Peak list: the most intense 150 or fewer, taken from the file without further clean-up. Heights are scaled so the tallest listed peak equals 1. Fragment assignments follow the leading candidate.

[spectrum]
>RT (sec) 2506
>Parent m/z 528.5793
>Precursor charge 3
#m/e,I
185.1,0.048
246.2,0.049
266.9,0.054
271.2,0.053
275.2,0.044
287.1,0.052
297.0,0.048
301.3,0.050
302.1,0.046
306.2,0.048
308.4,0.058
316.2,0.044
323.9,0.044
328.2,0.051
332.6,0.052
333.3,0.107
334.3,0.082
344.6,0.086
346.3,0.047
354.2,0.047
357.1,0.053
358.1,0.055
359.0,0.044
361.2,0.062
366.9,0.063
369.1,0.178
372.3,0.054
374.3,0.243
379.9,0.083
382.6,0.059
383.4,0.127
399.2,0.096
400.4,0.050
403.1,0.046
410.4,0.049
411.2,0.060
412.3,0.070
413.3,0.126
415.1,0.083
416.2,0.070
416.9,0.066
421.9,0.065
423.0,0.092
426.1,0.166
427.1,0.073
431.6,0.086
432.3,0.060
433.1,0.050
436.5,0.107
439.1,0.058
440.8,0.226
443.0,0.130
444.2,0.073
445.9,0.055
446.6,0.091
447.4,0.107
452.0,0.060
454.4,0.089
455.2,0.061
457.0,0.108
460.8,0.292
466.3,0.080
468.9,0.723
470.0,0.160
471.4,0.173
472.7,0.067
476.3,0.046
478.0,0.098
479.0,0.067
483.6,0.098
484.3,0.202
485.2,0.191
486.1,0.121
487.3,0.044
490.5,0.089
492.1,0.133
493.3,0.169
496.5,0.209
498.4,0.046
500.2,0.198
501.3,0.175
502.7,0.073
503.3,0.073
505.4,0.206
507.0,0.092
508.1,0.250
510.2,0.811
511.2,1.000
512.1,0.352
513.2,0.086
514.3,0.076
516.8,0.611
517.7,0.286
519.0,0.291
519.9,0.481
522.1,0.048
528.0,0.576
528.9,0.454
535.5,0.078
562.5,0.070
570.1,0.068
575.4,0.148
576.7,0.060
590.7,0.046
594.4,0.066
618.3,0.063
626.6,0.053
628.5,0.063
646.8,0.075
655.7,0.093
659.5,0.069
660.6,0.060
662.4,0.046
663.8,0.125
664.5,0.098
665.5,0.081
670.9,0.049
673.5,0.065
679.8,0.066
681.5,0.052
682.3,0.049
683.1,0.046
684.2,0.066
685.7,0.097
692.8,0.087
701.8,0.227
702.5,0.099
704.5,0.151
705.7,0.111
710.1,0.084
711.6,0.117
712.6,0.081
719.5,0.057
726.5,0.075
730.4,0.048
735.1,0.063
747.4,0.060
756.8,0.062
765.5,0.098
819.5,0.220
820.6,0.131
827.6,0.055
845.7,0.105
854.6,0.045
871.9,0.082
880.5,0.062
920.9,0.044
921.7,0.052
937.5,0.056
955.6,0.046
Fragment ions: 333.3 y2+ +WK | 575.4 y4+ +EI | 704.5 y5+ +E | 819.5 y6+ +D | 460.8 y7++ +T | 383.4 b7++ | 440.8 b8++ +D | 505.4 b9++ +E | 820.6 y6+ 13C
Best match: YGKEDATDEEIWK
Estimated confidence: firm
Formula: C70H102N16O26; Calculated mass: 1582.7151 Da; Mass error: +0.6 ppm; Intensity explained: 9%; Bonds covered: 5 of 12; Source protein: ATP-binding cassette, subfamily B (SAMN02745229_04103, A0A1M6GK23); Protein positions: 462-474; Protein's organism: Butyrivibrio fibrisolvens; Measured neutral mass: 1582.716 Da

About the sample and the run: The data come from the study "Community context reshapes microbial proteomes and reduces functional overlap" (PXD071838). Seven gut bacterial species were grown in YCFA medium with wheat straw fiber or fructose as single cultures, pairwise cultures and four-member consortia to test how community partners reshape each species' proteome. Cell pellets and culture supernatants were profiled by GeLC-MS/MS or fractionated shotgun proteomics. Proteolysis was carried out with trypsin. Fragmentation was done with CID. Fragment tolerance: 0.5 m/z.